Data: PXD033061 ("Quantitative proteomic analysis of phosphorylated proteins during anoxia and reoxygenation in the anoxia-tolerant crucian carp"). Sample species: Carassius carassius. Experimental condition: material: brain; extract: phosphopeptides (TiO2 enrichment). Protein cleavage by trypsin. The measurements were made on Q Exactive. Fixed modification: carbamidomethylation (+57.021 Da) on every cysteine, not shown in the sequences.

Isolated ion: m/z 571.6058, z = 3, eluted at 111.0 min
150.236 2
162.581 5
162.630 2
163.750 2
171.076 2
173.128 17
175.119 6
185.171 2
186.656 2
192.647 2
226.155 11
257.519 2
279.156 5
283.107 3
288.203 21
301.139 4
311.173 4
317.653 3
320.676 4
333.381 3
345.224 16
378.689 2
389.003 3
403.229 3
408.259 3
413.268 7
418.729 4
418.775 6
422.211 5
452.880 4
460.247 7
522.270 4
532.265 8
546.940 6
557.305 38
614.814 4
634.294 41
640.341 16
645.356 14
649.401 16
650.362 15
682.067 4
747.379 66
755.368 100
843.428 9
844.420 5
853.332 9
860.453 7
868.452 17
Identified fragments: 175.119: y1 | 226.155: b2 | 279.156: y5²⁺ | 288.203: y2 | 317.653: b5²⁺ | 320.676: y6-H3PO4²⁺ | 345.224: y3 | 408.259: b4-H3PO4 | 460.247: y4 | 557.305: y5 | 634.294: b5 | 640.341: y6-H3PO4 | 649.401: b6-H3PO4 | 747.379: b6 | 755.368: y7-H3PO4 | 843.428: b7-NH3 | 860.453: b7 | 868.452: y8-H3PO4
Possible sequences:
1. KPS[Phospho]LQLLDT[Phospho]PDGLR (very high, 99%)
Elemental formula: C68H119N19O28P2; Monoisotopic mass: 1711.7947 Da; Share of listed intensity explained: 72%; Backbone bonds with an ion: 9 of 13; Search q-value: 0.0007; Measured neutral mass: 1711.796 Da